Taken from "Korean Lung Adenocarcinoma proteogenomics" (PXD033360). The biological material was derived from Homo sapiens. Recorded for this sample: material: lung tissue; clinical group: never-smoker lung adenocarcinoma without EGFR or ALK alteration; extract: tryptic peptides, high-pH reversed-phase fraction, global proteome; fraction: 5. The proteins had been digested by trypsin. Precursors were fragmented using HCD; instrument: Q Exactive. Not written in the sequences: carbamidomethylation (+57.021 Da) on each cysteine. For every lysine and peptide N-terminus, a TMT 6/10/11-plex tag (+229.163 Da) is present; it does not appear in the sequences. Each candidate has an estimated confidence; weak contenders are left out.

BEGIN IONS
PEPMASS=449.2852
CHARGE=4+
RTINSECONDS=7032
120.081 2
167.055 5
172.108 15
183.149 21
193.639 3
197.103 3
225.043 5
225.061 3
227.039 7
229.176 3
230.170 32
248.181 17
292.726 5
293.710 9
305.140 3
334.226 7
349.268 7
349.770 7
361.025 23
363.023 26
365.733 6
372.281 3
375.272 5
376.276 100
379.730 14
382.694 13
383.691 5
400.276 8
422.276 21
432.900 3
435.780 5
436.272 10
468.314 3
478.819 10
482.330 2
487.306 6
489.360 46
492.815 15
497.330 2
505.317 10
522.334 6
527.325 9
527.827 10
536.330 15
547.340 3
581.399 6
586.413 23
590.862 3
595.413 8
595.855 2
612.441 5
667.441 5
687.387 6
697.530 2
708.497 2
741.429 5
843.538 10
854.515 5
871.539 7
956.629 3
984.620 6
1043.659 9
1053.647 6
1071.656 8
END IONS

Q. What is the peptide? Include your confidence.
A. {"RVICILSHPIK": 0.99}

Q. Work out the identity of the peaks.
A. {"376.276": "y1 +K", "489.360": "y2 +I", "586.413": "y3 +P", "293.710": "y3++", "193.639": "b1++ +R", "379.730": "b4++ +VIC", "871.539": "b5 +I", "436.272": "b5++", "984.620": "b6 +L", "492.815": "b6++", "1071.656": "b7 +S", "536.330": "b7++", "468.314": "b2-NH3", "581.399": "b3-NH3", "741.429": "b4-NH3", "854.515": "b5-NH3", "1053.647": "b7-H2O", "527.325": "b7-H2O++", "595.855": "b8-H2O++", "843.538": "a5", "956.629": "a6", "1043.659": "a7", "230.170": "intact tag", "527.827": "b7-H2O++ isotope"}

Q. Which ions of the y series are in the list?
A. y1, y2 and y3.

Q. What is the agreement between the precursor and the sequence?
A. The mass error is +0.1 ppm, as the calculated m/z is 449.2852.

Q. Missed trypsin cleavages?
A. n = 1; after R1.